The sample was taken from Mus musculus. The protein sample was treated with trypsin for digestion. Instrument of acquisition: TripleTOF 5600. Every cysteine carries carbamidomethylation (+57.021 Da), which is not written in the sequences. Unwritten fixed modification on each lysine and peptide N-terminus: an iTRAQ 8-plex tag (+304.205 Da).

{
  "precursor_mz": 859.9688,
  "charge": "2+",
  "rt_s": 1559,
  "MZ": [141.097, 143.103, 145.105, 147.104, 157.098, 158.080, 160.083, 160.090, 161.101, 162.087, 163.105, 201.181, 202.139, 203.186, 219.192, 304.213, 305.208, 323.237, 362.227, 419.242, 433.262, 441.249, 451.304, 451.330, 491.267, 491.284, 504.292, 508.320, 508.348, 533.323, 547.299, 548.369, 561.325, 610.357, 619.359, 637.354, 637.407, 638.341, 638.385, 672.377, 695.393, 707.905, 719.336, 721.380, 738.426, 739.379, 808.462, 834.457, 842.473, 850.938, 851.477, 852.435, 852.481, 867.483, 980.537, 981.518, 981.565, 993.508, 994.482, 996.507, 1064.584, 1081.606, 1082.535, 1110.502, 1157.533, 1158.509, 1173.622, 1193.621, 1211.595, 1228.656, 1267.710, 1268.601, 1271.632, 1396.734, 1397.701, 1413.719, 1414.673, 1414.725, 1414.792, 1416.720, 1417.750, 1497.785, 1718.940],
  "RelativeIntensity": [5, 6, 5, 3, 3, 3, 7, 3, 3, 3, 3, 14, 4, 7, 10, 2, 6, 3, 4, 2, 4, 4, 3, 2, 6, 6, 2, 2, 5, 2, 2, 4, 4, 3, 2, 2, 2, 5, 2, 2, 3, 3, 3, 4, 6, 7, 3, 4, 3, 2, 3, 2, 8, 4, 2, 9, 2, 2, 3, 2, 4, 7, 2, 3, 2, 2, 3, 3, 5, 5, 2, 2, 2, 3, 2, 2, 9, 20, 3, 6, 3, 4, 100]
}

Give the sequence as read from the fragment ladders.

From precursor m/z 859.9688 and charge 2+, the neutral mass comes to 1717.923 Da.

We read the y series from the C-terminus, starting from water plus a proton (19.018):
y2 508.348: +489.330 = a gap that may be G + K(+304.21) (this step gives no order)
y4 738.426: +230.078 = a gap that may be E + T (this step gives no order)
y5 867.483: +129.057 = E
y7 1081.606: +214.123 = a gap that may be L/I + T (this step gives no order)
y8 1228.656: +147.050 = F
Step from the final y ion to the whole peptide (MH+): 490.27 = a gap that may be W, or A + D, or E + G, after taking off the terminal +304.21 (this step gives no order)

The b ladder begins at 1.007 (a proton) and is read from the N-terminus:
b1 362.227: +361.220 = G with the terminal +304.21
b2 491.284: +129.057 = E
b3 638.341: +147.057 = F
b4 739.379: +101.038 = T
b5 852.481: +113.102 = L/I
b6 981.518: +129.037 = E
b8 1211.595: +230.077 = a gap that may be E + T (this step gives no order)
The whole peptide (MH+ - H2O) lies 489.32 above the last b ion, matching a gap that may be G + K(+304.21) (this step gives no order)

These singly charged ions give only part of the sequence: GEFTLE<230.077><489.330>. L stands for leucine or isoleucine, which have the same mass.

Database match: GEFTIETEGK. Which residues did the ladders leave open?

230.077 = TE (calculated 230.090)
489.330 = GK(itraq8) (calculated 489.322)
Peptide mass: 1717.935 Da (calculated).

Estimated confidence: very high
Marked peaks: 362.23 (b1), 491.28 (b2), 508.35 (y2), 610.36 (a3), 638.34 (b3), 721.38 (b4-H2O), 738.43 (y4), 739.38 (b4), 834.46 (b5-H2O), 851.48 (prec-NH3^2), 852.48 (b5), 867.48 (y5), 981.52 (b6), 1064.58 (y7-NH3), 1081.61 (y7), 1193.62 (b8-H2O), 1211.60 (b8), 1228.66 (y8), 1718.94 (prec)